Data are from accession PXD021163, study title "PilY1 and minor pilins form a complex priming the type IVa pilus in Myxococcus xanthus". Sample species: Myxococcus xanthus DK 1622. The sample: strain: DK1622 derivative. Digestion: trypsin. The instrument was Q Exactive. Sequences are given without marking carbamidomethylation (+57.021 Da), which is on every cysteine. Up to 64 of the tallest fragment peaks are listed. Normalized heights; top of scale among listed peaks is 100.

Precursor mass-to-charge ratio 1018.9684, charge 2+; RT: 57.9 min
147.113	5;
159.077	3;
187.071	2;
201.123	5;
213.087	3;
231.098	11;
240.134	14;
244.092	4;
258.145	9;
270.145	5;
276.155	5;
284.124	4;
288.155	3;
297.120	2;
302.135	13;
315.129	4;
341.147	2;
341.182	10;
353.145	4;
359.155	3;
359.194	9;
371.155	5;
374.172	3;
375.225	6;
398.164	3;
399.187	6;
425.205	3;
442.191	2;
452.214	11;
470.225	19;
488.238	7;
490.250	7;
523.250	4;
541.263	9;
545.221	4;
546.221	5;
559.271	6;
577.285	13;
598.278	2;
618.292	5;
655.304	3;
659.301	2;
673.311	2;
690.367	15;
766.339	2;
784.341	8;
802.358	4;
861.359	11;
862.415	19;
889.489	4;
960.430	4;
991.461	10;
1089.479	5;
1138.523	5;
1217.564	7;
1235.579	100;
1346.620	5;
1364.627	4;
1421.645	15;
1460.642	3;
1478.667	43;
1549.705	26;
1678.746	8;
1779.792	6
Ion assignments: 147.113 is y1, 159.077 is b2, 187.071 is int GE, 201.123 is int VT, 213.087 is int TE-H2O, 231.098 is int TE, 240.134 is b3-H2O, 244.092 is int GGE, 258.145 is b3, 270.145 is int SVT-H2O, 276.155 is y2, 284.124 is int GEP, 288.155 is int SVT, 302.135 is int TEA, 315.129 is int EAGG, 341.147 is int GGEP, 341.182 is b4-H2O, 359.155 is int TEAG, 359.194 is b4, 374.172 is int EPF, 375.225 is y3, 470.225 is b5-H2O, 488.238 is b5, 490.250 is y4, 541.263 is b6-H2O, 546.221 is int PFEGD, 559.271 is b6, 577.285 is y5, 598.278 is b7-H2O, 618.292 is y11++, 655.304 is b8-H2O, 659.301 is int PFEGDL, 673.311 is b8, 690.367 is y6, 766.339 is y15-H2O++, 784.341 is b9-H2O, 802.358 is b9, 862.415 is y8, 991.461 is y9, 1138.523 is y10, 1217.564 is y11-H2O, 1235.579 is y11, 1346.620 is y12-H2O, 1364.627 is y12, 1421.645 is y13, 1460.642 is b15, 1478.667 is y14, 1549.705 is y15, 1678.746 is y16, 1779.792 is y17
Best candidate: ASVTEAGGEPFEGDLSDVEK, probability 0.99
Modified residues: none
Mass error: +0.0 ppm
Bonds covered: 17 of 19
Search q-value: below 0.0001
Protein match: NAD dependent epimerase/dehydratase family protein (MXAN_5850, Q1D036)
Protein positions: 41-60